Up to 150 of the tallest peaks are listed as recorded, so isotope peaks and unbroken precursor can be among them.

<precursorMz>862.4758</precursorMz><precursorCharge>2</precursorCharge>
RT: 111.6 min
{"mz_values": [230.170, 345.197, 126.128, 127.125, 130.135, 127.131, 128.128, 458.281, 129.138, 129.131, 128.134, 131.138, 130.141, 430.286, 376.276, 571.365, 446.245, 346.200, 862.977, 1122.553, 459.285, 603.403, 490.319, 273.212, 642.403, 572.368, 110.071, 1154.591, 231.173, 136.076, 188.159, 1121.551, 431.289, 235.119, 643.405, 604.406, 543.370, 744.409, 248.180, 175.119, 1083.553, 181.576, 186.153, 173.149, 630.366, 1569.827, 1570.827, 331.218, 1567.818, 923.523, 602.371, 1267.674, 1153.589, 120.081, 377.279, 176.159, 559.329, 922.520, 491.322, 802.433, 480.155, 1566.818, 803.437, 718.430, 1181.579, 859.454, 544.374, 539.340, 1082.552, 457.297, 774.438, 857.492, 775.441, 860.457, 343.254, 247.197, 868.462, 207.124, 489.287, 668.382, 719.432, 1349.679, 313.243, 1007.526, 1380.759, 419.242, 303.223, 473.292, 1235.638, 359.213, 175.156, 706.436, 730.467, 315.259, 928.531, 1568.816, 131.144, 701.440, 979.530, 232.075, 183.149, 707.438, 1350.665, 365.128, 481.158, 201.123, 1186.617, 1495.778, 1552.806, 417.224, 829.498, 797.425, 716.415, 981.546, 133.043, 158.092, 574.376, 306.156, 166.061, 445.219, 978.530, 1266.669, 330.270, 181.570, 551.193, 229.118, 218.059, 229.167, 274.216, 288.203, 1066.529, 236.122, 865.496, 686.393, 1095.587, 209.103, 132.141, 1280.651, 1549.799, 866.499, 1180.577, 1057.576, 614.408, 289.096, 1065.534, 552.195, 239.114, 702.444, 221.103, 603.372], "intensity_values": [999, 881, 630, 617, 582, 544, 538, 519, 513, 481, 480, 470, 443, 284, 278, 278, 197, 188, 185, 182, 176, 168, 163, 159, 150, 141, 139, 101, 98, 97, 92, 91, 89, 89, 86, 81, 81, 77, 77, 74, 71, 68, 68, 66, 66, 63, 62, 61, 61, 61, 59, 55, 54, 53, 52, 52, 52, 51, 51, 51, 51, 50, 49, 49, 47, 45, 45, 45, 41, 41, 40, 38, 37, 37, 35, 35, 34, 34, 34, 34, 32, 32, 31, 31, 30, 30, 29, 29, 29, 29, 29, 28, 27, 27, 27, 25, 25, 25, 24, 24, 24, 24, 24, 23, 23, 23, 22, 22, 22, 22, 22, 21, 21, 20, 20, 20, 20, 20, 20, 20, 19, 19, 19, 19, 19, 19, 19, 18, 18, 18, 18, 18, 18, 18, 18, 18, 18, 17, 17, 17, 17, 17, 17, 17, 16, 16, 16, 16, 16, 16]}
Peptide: [+229.1629]-DIIAC[+57.0215]GFDINK[+229.1629] (confidence 0.99)
Mods: a TMT 6/10/11-plex tag on the N-terminus, carbamidomethylation on C5 and a TMT 6/10/11-plex tag on K11
Molecular formula: C71[13C]8H128N16[15N]2O22S
Error: -0.6 ppm
Share of listed intensity explained: 74%
Bonds covered: 10 of 10
From protein: Tryptophan--tRNA ligase, cytoplasmic (Wars1, P32921)
Residues: 225-235
Order not fixed by the main ion series: none
Identified fragments:
230.170,cleaved tag
345.197,b1
126.128,reporter ion
127.125,reporter ion
130.135,reporter ion
127.131,reporter ion
128.128,reporter ion
458.281,b2
129.138,reporter ion
129.131,reporter ion
128.134,reporter ion
131.138,reporter ion
130.141,reporter ion
430.286,a2
376.276,y1
571.365,b3
346.200,b1 M+1
459.285,b2 M+1
603.403,y3
490.319,y2
642.403,b4
572.368,b3 M+1
231.173,cleaved tag M+1
1121.551,b8
431.289,a2 M+1
643.405,b4 M+1
604.406,y3 M+1
543.370,a3
923.523,y6 M+1
1153.589,y8
120.081,imm(F)
377.279,y1 M+1
922.520,y6
491.322,y2 M+1
802.433,b5
480.155,internal-C[+57.0215]GFD
803.437,b5 M+1
718.430,y4
859.454,b6
544.374,a3 M+1
1082.552,y7
774.438,a5
775.441,a5 M+1
860.457,b6 M+1
719.432,y4 M+1
473.292,y2-NH3
131.144,reporter ion
232.075,internal-AC[+57.0215]
365.128,internal-C[+57.0215]GF
481.158,internal-C[+57.0215]GFD M+1
201.123,internal-DI-CO
133.043,imm(C(cam))
1266.669,y9
229.118,internal-DI
218.059,internal-C[+57.0215]G
865.496,y5
132.141,reporter ion M+1
866.499,y5 M+1
614.408,a4
289.096,internal-AC[+57.0215]G

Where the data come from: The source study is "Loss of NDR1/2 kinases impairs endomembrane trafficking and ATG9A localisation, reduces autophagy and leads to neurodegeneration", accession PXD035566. Species sampled: Mus musculus. Experimental condition: strain: C57BL/6J background; material: hippocampus; time: postnatal day 20; extract: total proteome (phospho-enrichment flow-through), high-pH reversed-phase fraction; tmt mix: 5 control and 5 Ndr1/2 double knockout hippocampi; fraction: high-pH fraction 4. Digestion of the proteins employed trypsin. Fragmentation by HCD; spectra measured on Orbitrap Eclipse.